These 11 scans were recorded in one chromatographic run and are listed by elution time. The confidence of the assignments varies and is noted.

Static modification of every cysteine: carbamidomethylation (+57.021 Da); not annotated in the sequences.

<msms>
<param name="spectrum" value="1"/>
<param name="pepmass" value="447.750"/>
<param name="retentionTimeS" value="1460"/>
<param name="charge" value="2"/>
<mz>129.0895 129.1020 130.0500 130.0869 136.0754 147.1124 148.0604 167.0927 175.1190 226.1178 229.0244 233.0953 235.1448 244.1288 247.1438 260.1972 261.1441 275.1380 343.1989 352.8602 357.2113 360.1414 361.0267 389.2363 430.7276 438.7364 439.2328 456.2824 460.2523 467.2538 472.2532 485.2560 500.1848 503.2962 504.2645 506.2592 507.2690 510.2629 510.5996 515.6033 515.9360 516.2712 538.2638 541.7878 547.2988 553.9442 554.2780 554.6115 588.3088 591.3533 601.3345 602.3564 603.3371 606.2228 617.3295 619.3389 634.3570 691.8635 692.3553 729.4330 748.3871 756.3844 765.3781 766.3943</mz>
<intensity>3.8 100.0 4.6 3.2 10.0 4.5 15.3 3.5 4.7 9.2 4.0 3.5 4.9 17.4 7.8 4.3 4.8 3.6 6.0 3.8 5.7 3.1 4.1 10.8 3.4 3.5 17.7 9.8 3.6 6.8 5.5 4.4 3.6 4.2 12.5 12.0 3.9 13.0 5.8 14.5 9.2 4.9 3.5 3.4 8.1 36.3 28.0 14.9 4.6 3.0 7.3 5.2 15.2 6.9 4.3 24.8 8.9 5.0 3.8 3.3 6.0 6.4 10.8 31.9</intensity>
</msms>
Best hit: KYVDKLE
Chance of being right: 0.99
Modified residues: none
Calculated mass: 893.4858 Da
Bond coverage: 6 of 6
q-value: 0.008
Source protein: Ubiquitin carboxyl-terminal hydrolase 5 (USP5, P45974)
Observed mass: 893.485 Da
Peak assignments: 130.0500 y1-H2O; 136.0754 imm Y; 148.0604 y1; 261.1441 y2; 275.1380 b2-NH3; 343.1989 internal-VDK; 357.2113 internal-DKL; 389.2363 y3; 438.7364 parent-H2O²⁺; 439.2328 parent-NH3²⁺; 456.2824 internal-VDKL; 504.2645 y4; 506.2592 b4; 603.3371 y5; 617.3295 b5-NH3; 634.3570 b5; 729.4330 b6-H2O; 748.3871 y6-H2O; 766.3943 y6

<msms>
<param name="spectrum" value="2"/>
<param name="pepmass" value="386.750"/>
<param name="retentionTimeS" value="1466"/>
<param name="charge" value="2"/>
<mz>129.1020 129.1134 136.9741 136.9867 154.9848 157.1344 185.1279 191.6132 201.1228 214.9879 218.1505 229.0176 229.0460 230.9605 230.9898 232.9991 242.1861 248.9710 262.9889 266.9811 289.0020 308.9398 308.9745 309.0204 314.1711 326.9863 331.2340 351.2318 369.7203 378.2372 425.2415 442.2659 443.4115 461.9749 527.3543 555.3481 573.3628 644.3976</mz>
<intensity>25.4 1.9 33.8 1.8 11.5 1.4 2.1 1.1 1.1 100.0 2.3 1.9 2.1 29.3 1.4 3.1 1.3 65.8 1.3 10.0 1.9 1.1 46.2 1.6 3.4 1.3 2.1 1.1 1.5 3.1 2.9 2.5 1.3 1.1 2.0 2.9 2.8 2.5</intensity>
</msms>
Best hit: KALELKA
Chance of being right: 0.50
Not ruled out: KLEAIKA (prob. 0.20); something unlisted (prob. 0.30)
Observed mass: 771.485 Da
Peak assignments (top candidate): 201.1228 y2-NH3; 218.1505 y2; 331.2340 y3; 378.2372 parent-NH3²⁺; 425.2415 b4-NH3; 442.2659 b4; 527.3543 a5; 555.3481 b5; 573.3628 y5; 644.3976 y6

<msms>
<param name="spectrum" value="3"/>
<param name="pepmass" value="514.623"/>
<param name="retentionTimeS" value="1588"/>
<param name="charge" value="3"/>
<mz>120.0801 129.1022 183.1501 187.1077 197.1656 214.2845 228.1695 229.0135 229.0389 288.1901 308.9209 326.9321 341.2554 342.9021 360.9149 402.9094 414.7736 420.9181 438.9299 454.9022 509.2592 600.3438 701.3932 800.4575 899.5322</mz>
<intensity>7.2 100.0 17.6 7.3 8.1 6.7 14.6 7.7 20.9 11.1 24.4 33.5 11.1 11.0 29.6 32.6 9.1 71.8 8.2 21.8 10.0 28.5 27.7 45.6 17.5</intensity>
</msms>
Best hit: no peptide assigned
Observed mass: 1540.847 Da

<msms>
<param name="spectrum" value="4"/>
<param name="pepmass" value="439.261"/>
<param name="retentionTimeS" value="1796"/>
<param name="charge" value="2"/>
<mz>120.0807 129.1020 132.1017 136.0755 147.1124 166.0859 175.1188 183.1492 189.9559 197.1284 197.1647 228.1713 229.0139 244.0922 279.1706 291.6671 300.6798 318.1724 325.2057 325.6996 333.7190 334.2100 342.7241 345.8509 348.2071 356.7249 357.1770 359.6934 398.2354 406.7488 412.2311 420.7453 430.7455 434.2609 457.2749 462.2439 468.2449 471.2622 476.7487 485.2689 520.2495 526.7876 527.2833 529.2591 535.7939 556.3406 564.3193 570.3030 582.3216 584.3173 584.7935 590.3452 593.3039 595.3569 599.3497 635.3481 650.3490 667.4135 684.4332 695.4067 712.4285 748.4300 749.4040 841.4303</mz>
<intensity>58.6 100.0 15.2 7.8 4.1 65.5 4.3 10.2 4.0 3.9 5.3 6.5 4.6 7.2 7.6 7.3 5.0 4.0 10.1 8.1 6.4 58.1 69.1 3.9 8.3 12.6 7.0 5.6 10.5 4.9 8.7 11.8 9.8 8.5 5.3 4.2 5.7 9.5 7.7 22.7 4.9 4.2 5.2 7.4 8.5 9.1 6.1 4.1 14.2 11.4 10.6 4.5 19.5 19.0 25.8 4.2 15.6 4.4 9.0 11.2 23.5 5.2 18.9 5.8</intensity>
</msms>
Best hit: no peptide assigned
Observed mass: 876.507 Da

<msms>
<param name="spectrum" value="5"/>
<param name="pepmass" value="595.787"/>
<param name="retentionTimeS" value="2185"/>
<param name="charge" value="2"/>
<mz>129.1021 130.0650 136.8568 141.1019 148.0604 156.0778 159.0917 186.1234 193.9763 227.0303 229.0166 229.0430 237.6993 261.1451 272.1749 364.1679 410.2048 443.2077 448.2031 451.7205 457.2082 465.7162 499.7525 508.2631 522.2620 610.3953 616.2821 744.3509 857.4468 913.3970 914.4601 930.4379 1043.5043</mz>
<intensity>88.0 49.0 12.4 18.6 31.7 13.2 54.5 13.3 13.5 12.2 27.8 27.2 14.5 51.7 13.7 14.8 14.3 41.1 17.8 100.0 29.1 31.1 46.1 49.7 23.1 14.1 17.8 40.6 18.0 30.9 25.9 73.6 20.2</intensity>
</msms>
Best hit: KDKEDQWLE
Chance of being right: 0.85
Not ruled out: something unlisted (prob. 0.15)
Modified residues: none
Calculated mass: 1189.5615 Da
Bond coverage: 4 of 8
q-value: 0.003
Source protein: Neural cell adhesion molecule 2 (NCAM2, O15394)
Observed mass: 1189.559 Da
Peak assignments: 148.0604 y1; 159.0917 imm W; 261.1451 y2; 364.1679 b6-NH3²⁺; 457.2082 b7-NH3²⁺; 465.7162 b7²⁺; 522.2620 b8²⁺; 616.2821 b5; 744.3509 b6; 913.3970 b7-NH3; 930.4379 b7; 1043.5043 b8

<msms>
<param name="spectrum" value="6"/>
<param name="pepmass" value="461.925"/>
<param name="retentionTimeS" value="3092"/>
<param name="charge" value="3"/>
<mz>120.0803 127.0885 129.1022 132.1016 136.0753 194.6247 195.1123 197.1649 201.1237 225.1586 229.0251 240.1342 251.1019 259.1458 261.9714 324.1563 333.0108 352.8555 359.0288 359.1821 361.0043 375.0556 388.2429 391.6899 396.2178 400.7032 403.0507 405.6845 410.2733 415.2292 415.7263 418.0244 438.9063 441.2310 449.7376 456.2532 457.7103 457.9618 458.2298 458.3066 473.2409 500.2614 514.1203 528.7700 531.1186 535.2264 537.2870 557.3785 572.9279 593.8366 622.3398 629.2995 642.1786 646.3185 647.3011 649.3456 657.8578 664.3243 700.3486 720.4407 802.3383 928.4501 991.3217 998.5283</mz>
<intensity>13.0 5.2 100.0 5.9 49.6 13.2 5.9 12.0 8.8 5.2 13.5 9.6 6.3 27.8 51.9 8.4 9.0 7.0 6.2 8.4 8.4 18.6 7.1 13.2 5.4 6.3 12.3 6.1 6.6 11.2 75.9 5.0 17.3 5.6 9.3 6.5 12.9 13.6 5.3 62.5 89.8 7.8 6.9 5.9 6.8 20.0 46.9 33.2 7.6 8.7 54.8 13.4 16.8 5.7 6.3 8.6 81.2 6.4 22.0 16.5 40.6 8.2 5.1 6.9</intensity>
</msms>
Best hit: KEKYDYVGRLL
Chance of being right: 0.98
Modified residues: none
Calculated mass: 1382.7558 Da
Bond coverage: 5 of 10
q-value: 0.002
Source protein: Membrane-associated progesterone receptor component 2 (PGRMC2, O15173)
Observed mass: 1382.753 Da
Peak assignments: 132.1016 y1; 136.0753 imm Y; 240.1342 b2-H2O; 324.1563 b5-NH3²⁺; 405.6845 b6-NH3²⁺; 456.2532 parent-NH3³⁺; 458.3066 y4; 557.3785 y5; 646.3185 b5-H2O; 647.3011 b5-NH3; 664.3243 b5; 720.4407 y6; 998.5283 y8

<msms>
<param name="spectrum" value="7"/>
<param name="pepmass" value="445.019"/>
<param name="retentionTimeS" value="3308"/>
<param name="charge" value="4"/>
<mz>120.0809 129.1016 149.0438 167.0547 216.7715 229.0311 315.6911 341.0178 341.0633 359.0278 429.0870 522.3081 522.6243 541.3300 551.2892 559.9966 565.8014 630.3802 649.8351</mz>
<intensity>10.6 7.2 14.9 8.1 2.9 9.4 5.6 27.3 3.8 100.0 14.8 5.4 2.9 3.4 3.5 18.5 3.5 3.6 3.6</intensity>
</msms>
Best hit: no peptide assigned
Observed mass: 1776.047 Da

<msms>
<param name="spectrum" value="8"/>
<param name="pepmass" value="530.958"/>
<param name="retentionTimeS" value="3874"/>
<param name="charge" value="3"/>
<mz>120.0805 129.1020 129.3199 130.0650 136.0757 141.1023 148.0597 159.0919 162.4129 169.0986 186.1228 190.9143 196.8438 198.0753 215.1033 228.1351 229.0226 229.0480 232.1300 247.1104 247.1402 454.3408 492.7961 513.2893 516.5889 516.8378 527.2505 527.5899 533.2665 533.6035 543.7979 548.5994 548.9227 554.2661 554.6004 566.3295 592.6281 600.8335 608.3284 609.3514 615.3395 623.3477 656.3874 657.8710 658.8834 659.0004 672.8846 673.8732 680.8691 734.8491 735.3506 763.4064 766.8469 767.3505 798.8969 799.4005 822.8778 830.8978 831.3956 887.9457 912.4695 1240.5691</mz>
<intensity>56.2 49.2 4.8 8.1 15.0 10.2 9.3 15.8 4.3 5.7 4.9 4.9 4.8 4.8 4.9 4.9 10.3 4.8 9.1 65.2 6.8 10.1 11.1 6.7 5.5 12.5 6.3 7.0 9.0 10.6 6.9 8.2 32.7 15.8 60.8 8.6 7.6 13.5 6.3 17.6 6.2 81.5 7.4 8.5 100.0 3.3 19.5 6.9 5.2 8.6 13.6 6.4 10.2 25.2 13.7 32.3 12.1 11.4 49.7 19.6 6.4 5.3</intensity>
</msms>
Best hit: KRVVMRVDFNVPM
Chance of being right: 0.90
Modified residues: none
Calculated mass: 1589.8534 Da
Bond coverage: 4 of 12
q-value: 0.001
Source protein: Phosphoglycerate kinase 1 (PGK1, P00558)
Observed mass: 1589.852 Da
Peak assignments: 120.0805 imm F; 247.1104 y2; 492.7961 b8²⁺; 566.3295 b9²⁺; 623.3477 b10²⁺; 672.8846 b11²⁺

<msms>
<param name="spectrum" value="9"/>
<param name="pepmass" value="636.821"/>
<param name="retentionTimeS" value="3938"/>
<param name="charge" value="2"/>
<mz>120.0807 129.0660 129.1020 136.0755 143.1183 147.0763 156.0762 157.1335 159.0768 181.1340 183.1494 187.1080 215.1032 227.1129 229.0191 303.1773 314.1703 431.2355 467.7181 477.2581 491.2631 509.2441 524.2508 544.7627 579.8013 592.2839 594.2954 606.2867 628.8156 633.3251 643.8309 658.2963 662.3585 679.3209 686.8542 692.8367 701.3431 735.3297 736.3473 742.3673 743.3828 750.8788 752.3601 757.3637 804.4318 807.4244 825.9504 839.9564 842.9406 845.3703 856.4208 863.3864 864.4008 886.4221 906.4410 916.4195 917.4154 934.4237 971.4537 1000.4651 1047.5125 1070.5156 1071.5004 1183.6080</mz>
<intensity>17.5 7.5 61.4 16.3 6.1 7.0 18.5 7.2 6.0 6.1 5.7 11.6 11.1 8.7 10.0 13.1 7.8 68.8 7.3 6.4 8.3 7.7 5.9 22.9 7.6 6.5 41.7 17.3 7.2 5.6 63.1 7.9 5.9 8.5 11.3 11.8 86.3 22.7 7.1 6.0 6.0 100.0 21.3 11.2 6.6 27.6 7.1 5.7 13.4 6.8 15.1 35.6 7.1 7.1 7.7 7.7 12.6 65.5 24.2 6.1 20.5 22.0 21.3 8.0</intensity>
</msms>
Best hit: no confident match
Observed mass: 1271.627 Da
Some peaks fit a peptide that may have been co-isolated: KGFGTDEQAIVDVVANRSNDQRQ, charge 4, m/z 637.57; its peaks: 147.0763 y1; 303.1773 y2; 431.2355 y3; 491.2631 b5; 606.2867 b6; 735.3297 b7; 863.3864 b8; 934.4237 b9; 1047.5125 b10

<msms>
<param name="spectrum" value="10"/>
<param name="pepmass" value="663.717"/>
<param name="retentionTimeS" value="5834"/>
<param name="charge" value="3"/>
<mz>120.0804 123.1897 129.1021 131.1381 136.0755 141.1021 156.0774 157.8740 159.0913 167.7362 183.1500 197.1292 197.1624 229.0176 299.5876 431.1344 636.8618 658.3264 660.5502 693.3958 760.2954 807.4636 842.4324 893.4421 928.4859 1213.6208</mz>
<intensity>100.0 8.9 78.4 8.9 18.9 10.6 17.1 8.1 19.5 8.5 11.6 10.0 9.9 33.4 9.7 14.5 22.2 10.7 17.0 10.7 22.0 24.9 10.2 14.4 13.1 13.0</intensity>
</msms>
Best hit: KKLPRTFCQLILDPIF
Chance of being right: 0.85
Not ruled out: something unlisted (prob. 0.15)
Modified residues: only the fixed ones
Calculated mass: 1988.1281 Da
Bond coverage: 4 of 15
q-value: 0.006
Source protein: Elongation factor 2 (EEF2, P13639)
Observed mass: 1988.129 Da
Peak assignments: 120.0804 imm F; 129.1021 b2²⁺; 636.8618 b10²⁺; 693.3958 b11²⁺; 807.4636 b13²⁺

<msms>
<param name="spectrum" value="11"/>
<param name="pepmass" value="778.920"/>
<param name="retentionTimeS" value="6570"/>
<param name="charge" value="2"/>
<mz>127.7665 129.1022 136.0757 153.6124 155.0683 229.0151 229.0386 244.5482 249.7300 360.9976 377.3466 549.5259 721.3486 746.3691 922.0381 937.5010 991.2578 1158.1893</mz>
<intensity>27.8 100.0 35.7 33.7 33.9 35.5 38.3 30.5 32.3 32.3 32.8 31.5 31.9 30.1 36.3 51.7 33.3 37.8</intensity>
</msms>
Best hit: none found
Observed mass: 1555.825 Da

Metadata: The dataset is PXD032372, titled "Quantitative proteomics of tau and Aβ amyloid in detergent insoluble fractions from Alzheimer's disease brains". In terms of species, the sample is from Homo sapiens. Digested with Lys-N. Instrument = Orbitrap Eclipse; fragmentation = HCD.